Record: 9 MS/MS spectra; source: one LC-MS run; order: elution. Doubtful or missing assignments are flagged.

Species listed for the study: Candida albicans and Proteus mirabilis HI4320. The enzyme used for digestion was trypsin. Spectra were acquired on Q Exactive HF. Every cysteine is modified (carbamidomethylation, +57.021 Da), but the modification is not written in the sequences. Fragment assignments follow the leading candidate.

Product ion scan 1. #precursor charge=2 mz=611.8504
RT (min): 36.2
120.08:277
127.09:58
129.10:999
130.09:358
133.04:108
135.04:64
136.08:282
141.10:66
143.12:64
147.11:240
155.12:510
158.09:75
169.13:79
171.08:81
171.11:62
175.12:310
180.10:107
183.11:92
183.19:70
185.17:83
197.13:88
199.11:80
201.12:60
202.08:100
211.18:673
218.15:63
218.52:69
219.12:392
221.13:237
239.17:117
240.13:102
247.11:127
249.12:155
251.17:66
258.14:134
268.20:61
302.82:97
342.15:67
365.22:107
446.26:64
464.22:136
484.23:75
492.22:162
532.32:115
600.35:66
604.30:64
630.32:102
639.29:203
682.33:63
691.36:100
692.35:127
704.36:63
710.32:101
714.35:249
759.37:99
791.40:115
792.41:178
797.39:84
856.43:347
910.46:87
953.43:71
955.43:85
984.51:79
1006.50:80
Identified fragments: none
Leading candidate: unknown
Measured neutral mass: 1221.686 Da

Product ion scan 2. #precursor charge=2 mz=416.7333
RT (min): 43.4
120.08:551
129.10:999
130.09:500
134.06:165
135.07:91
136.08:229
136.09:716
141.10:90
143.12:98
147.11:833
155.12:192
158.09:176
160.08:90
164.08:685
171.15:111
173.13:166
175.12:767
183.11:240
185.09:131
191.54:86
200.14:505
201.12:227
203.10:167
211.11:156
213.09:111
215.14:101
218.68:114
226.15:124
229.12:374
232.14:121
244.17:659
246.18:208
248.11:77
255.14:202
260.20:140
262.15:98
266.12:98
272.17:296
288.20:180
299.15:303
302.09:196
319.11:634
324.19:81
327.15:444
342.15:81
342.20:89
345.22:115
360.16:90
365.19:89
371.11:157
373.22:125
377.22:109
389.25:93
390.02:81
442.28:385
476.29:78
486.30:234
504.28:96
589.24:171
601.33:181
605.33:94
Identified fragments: none
Leading candidate: unidentified
Measured neutral mass: 831.452 Da

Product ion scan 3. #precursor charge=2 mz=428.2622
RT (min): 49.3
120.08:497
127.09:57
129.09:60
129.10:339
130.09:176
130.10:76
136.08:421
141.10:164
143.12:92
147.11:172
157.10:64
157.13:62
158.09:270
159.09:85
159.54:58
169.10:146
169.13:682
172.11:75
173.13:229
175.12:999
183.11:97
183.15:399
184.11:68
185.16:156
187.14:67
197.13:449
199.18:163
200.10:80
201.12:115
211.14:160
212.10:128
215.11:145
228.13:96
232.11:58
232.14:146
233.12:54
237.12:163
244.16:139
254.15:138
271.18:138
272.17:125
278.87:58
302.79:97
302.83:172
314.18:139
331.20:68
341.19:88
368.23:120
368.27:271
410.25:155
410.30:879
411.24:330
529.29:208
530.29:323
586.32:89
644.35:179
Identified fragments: none
Leading candidate: none found
Measured neutral mass: 854.510 Da

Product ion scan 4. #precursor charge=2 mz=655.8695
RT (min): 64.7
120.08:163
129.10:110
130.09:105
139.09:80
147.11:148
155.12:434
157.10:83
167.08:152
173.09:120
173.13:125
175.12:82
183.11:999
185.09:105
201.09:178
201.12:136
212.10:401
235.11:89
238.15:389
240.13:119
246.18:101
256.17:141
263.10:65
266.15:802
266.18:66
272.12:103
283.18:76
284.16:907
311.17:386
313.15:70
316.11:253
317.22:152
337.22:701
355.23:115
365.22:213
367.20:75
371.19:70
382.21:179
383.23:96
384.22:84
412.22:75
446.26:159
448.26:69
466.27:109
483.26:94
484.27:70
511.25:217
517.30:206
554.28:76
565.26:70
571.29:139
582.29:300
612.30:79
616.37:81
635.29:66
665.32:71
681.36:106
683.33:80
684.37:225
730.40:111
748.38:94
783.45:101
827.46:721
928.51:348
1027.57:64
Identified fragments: none
Leading candidate: no reliable match
Measured neutral mass: 1309.724 Da

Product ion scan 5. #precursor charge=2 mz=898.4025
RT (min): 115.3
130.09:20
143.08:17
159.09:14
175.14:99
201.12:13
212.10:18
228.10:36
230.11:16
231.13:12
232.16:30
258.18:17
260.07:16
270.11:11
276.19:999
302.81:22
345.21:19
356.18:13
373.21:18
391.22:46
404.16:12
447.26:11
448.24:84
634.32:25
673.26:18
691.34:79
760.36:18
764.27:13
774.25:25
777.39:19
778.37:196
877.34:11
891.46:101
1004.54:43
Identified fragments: none
Leading candidate: no reliable match
Measured neutral mass: 1794.790 Da

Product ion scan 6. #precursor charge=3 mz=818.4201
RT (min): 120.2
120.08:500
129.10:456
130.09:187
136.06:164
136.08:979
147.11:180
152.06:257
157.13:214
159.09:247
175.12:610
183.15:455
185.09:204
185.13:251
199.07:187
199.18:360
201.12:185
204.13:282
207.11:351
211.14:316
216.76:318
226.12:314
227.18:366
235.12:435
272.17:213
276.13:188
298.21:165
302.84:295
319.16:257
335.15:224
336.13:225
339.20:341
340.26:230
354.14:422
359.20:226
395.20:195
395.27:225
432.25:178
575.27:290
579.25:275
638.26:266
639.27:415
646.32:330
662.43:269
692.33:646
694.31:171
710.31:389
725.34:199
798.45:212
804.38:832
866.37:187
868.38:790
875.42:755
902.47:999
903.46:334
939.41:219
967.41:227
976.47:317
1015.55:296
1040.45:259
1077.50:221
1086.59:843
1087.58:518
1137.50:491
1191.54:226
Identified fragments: none
Leading candidate: unidentified
Measured neutral mass: 2452.238 Da
Several fragments fit a peptide of similar m/z: SEHPQLPLIAINTTAGTASEM[Oxidation]TR, 3+, precursor 818.75. Ions: y1 175.12, b3 354.14, b5 579.25, b6 692.33, y6 710.31, y8 868.38, b8 902.47, b10 1086.59

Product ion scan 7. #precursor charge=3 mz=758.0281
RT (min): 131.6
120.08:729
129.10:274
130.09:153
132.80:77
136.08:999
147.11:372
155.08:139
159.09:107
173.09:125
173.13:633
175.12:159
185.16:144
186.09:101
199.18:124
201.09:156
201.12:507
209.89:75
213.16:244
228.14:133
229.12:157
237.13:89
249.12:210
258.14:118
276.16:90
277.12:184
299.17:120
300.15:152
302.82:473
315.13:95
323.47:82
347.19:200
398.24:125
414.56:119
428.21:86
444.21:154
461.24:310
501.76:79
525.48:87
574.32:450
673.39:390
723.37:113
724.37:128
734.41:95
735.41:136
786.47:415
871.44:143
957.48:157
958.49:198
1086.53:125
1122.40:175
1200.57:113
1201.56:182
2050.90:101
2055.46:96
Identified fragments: none
Leading candidate: no confident match
Measured neutral mass: 2271.062 Da

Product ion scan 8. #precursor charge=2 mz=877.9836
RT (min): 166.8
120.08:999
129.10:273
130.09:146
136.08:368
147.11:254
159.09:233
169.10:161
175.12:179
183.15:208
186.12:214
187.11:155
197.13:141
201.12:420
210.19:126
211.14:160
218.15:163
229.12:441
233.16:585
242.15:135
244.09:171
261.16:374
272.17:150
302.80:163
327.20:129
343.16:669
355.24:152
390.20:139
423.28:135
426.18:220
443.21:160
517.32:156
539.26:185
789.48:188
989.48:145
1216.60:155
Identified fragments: [(343.16, "b3"), (229.12, "b2"), (201.12, "a2"), (129.10, "y1-H2O"), (147.11, "y1"), (159.09, "immonium W"), (218.15, "y2"), (443.21, "internal-QWQ"), (517.32, "y4"), (355.24, "internal-ILQ"), (130.09, "y1-NH3"), (327.20, "internal-NVI")]
Leading candidate: VENVILQWQQWLAK, probability 70%
Measured neutral mass: 1753.953 Da

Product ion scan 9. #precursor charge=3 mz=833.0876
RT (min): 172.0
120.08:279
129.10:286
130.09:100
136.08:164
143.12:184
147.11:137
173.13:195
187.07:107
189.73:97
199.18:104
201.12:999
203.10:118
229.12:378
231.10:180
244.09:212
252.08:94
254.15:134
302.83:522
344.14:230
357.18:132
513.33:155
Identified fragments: none
Leading candidate: unassigned
Measured neutral mass: 2496.241 Da